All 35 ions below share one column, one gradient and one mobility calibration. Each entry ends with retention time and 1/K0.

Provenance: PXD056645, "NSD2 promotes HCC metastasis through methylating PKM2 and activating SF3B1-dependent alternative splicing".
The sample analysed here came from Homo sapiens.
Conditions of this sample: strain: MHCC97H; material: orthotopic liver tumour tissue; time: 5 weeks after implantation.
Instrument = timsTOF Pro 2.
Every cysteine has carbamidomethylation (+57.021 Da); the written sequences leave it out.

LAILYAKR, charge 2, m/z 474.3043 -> 1/K0 0.832, RT 25.2 min
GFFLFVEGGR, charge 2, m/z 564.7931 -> 1/K0 0.887, RT 53.2 min
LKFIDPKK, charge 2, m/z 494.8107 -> 1/K0 0.837, RT 26.1 min
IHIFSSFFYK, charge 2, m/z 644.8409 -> 1/K0 0.948, RT 46.0 min
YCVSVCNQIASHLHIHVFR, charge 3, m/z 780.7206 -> 1/K0 0.977, RT 42.3 min
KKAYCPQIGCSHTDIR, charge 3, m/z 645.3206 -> 1/K0 0.923, RT 12.2 min
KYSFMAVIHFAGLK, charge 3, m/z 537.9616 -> 1/K0 0.851, RT 48.4 min
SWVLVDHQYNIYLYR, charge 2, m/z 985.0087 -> 1/K0 1.226, RT 48.5 min
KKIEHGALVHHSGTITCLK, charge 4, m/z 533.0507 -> 1/K0 0.862, RT 10.8 min
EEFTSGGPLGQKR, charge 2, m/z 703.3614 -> 1/K0 0.967, RT 18.6 min
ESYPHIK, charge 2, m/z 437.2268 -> 1/K0 0.779, RT 9.9 min
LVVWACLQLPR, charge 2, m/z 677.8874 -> 1/K0 0.979, RT 53.6 min
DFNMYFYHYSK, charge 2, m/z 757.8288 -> 1/K0 1.053, RT 41.0 min
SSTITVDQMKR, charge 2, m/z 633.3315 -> 1/K0 0.934, RT 16.1 min
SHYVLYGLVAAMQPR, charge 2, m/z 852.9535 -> 1/K0 1.200, RT 49.6 min
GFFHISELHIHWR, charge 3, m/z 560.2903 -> 1/K0 0.853, RT 43.0 min
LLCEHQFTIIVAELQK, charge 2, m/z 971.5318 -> 1/K0 1.207, RT 51.3 min
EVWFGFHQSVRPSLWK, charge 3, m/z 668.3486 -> 1/K0 0.906, RT 45.1 min
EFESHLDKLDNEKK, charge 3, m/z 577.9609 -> 1/K0 0.827, RT 16.2 min
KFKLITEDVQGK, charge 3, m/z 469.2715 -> 1/K0 0.755, RT 23.0 min
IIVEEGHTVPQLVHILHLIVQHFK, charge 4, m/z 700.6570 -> 1/K0 0.927, RT 58.6 min
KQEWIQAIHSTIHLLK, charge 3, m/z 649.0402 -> 1/K0 0.949, RT 41.6 min
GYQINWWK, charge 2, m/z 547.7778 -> 1/K0 0.858, RT 42.6 min
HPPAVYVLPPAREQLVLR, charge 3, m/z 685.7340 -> 1/K0 0.866, RT 39.2 min
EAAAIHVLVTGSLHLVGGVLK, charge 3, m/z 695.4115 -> 1/K0 0.928, RT 54.0 min
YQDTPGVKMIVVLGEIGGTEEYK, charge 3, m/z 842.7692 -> 1/K0 1.045, RT 50.5 min
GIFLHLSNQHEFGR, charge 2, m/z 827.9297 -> 1/K0 1.090, RT 32.9 min
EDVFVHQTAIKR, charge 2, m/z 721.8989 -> 1/K0 0.994, RT 18.7 min
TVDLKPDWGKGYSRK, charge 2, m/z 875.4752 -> 1/K0 1.092, RT 21.4 min
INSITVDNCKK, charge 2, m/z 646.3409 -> 1/K0 0.954, RT 12.8 min
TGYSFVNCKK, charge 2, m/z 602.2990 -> 1/K0 0.919, RT 17.0 min
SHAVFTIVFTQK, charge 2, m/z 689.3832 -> 1/K0 0.987, RT 39.8 min
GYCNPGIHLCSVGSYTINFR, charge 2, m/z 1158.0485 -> 1/K0 1.258, RT 45.0 min
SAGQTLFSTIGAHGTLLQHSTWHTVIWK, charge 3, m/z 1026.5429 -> 1/K0 1.201, RT 49.6 min
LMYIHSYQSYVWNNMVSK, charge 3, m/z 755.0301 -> 1/K0 0.989, RT 46.1 min